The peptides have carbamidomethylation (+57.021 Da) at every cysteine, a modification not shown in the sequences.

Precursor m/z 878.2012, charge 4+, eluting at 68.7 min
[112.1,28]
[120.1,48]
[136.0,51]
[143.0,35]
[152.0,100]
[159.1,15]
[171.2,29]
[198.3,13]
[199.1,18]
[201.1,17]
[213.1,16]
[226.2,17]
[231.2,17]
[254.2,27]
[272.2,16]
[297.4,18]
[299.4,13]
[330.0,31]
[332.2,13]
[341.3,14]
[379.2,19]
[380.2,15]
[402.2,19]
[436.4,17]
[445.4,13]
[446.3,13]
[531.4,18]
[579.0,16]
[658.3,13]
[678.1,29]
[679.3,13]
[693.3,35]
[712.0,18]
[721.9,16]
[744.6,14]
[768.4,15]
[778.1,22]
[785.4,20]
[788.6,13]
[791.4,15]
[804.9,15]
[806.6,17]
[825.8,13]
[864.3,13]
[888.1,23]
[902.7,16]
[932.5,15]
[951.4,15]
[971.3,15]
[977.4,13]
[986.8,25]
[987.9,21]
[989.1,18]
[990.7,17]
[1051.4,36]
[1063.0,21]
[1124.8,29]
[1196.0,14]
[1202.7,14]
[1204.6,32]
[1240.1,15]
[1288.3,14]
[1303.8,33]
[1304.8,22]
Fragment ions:
y2(2+)	152.0
imm. Y	136.0
imm. F	120.1
y19(2+)	1051.4
a2	143.0
y21(2+)	1204.6
y20(2+)	1124.8
b2	171.2
b3-18	254.2
y13(2+)	778.1
y3	402.2
b3	272.2
b16(2+)	804.9
y22(2+)	1240.1
y16(2+)	951.4
b23(2+)	1202.7
y8	977.4
Peptide matches: {"GITEPTPTFSACFGAAFLSLHPTQ[+0.9840]YAEVLVKR": "85%"}
PTMs: deamidation on Q24 | Chemical formula: C161H245N39O47S | Monoisotopic mass: 3508.7701 Da | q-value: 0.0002 | Protein match: Phosphoenolpyruvate carboxykinase (ATP) (pckA, Q8X733) | Neutral mass: 3508.776 Da

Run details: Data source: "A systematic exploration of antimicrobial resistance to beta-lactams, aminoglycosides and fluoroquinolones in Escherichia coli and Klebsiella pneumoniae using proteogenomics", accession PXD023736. Sample: Escherichia coli. Experimental condition: material: cell pellet; medium: Mueller-Hinton II broth; time: overnight culture. Protease for the digest: trypsin. Instrument: Orbitrap Fusion Lumos; fragmentation: HCD. The fragment scans are low resolution (about ±0.5 m/z).